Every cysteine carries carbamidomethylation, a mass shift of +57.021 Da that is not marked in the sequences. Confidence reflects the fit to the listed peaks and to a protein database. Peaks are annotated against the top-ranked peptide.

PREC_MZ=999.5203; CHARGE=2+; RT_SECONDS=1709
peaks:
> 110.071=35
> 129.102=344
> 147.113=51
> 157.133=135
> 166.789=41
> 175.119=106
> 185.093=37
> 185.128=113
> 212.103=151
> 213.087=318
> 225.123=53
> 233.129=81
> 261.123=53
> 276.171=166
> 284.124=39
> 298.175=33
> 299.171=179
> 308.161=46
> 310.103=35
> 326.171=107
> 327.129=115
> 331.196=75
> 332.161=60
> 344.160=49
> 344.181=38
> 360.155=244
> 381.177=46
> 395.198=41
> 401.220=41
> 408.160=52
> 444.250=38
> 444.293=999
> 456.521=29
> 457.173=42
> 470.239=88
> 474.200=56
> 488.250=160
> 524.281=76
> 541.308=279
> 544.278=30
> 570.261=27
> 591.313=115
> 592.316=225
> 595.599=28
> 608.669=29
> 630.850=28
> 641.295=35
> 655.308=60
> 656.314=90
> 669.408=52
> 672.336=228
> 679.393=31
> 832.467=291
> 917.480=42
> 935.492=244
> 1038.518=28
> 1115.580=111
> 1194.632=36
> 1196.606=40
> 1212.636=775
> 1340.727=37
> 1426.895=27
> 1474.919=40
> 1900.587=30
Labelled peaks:
157.133  a2
175.119  y1
185.128  b2
284.124  PAD internal
299.171  b3
327.129  NPD internal
360.155  PDF internal
381.177  PPAD internal
474.200  NPDF internal
488.250  PDFK internal
524.281  y5-NH3
541.308  y5
641.295  b6-NH3
669.408  y6
672.336  PPADYK internal
832.467  y7
1115.580  y10
1194.632  y11-H2O
1212.636  y11
1340.727  y12
What it could be:
1. ALNPDFKPPADYKPPATR | probable
Modifications: none
Elemental formula: C92H140N24O26
Calculated monoisotopic mass: 1997.0371 Da
Intensity explained: 42%
Species: Homo sapiens
Observed mass: 1997.026 Da

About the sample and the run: The specimen is from Homo sapiens. Sample details: clinical group: histologically normal; time: adult; material: natural killer cells; extract: basic reversed-phase peptide fractionation; method: basic reversed-phase fractionation, LTQ Orbitrap Velos; fraction: 19. Fragmented by HCD.